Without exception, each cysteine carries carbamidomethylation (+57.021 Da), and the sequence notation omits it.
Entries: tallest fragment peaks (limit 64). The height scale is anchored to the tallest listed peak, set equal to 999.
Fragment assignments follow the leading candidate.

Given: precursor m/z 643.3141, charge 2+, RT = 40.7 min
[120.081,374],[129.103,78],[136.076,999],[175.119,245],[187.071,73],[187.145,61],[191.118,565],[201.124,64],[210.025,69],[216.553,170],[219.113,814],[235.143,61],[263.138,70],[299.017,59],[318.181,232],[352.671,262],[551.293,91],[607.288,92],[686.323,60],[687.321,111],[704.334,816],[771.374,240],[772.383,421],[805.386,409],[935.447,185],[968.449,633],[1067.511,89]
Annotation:
175.119  y1 +R
607.288  y5
704.334  y6 +P
352.671  y6^2+
805.386  y7 +T
968.449  y8 +Y
1067.511  y9 +V
219.113  b2 +AF
318.181  b3 +V
686.323  y6-H2O
191.118  a2
235.143  internal VY-CO
263.138  internal VY
120.081  imm(F)
136.076  imm(Y)
Interpretation: AFVYTPPGYDR
Probability: 0.99
Close rivals: n/a
Elemental formula: C61H84N14O17 | Precursor mass error: -0.2 ppm | Backbone bonds with an ion: 6 of 10 | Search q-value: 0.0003 | Measured neutral mass: 1284.614 Da

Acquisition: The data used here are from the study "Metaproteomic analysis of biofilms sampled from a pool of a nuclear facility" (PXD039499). Sample details: organism: biofilm bacterial community (Sphingomonas, Caulobacter, Acidovorax); material: biofilm scraped from pool wall; setting: storage pool for radioactive materials in a nuclear facility. Digested with trypsin. These spectra were measured on Q Exactive HF.